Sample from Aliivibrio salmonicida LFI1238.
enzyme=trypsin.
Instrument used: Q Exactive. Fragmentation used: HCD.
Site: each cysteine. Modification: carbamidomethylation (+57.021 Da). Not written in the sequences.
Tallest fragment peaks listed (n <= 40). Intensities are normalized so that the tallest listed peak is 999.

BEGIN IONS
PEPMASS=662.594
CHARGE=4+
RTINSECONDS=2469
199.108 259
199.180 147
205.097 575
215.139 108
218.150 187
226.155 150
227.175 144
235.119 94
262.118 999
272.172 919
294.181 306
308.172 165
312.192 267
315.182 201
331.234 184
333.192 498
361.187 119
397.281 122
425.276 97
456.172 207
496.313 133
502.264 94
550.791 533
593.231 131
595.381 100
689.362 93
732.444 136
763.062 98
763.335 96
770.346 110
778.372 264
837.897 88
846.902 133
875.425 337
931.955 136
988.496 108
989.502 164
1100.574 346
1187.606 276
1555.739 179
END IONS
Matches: {"GFGVPTLIAVHPENDPKGEGWDIAK": "99%"}
Mods: none
Calculated monoisotopic mass: 2646.3442 Da
Explained intensity: 78%
Species: Aliivibrio salmonicida
Residues whose order the peaks leave open: G1-F2, P5-L7, A9-V10, P12-D15, G18-E19, G20-D22, A24-K25
Matched peaks: int. PT = 199.108, int. LI-CO = 199.180, b2 = 205.097, int. TL = 215.139, y2 = 218.150, int. PK = 226.155, int. LI = 227.175, int. HP = 235.119, b3 = 262.118, int. PTL-H2O = 294.181, int. AVH = 308.172, int. PTL = 312.192, y3 = 331.234, a4 = 333.192, b4 = 361.187, int. LIAV = 397.281, int. PTLI = 425.276, int. PEND = 456.172, int. PTLIA = 496.313, y9²⁺ = 502.264, y10²⁺ = 550.791, int. PTLIAV = 595.381, y6 = 689.362, y21³⁺ = 763.062, y14²⁺ = 778.372, y15-H2O²⁺ = 837.897, y15²⁺ = 846.902, y8 = 875.425, y17²⁺ = 931.955, y18²⁺ = 988.496, y10 = 1100.574, y14 = 1555.739